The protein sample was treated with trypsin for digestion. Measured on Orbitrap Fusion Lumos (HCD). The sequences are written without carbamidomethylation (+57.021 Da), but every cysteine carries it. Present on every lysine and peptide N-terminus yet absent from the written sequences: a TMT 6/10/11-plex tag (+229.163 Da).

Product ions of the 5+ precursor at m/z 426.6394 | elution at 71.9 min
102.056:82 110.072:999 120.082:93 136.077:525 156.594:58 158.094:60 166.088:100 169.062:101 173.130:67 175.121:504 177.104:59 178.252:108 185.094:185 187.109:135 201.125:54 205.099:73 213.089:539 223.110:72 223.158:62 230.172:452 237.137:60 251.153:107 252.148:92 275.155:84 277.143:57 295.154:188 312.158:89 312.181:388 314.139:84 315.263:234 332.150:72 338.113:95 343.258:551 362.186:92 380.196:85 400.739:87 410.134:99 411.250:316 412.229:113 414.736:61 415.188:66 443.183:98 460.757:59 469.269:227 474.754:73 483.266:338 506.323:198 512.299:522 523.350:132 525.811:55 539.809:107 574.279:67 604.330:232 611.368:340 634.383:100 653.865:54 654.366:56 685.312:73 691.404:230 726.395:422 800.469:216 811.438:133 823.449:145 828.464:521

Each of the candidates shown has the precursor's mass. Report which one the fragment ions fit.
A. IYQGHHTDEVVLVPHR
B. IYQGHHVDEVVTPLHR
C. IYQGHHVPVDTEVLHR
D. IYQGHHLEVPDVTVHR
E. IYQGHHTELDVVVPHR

(D)
Matched b and y ion counts: 11 for A, 11 for B, 11 for C, 20 for D and 11 for E.

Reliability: 0.99
Interpreted peaks: 102.056 E immonium | 110.072 H immonium | 136.077 Y immonium | 156.594 y2^2 | 158.094 y1-NH3 | 173.130 internal VT-CO | 175.121 y1 | 185.094 internal PD-CO | 201.125 internal VT | 213.089 internal PD | 223.158 internal HL-CO | 230.172 tag ion | 237.137 internal VH | 251.153 internal HL | 275.155 y7^3 | 295.154 y2-NH3 | 312.158 internal VPD | 312.181 y2 | 315.263 a1 | 332.150 internal GHH | 343.258 b1 | 362.186 internal HLE-H2O | 380.196 internal HLE | 411.250 y3 | 412.229 y7^2 | 414.736 b5^2 | 474.754 b6-NH3^2 | 483.266 b6^2 | 506.323 b2 | 512.299 y4 | 539.809 b7^2 | 604.330 b8^2 | 611.368 y5 | 634.383 b3 | 653.865 b9^2 | 654.366 b9^2+i | 691.404 b4 | 726.395 y6 | 800.469 a5 | 811.438 b5-NH3 | 823.449 y7 | 828.464 b5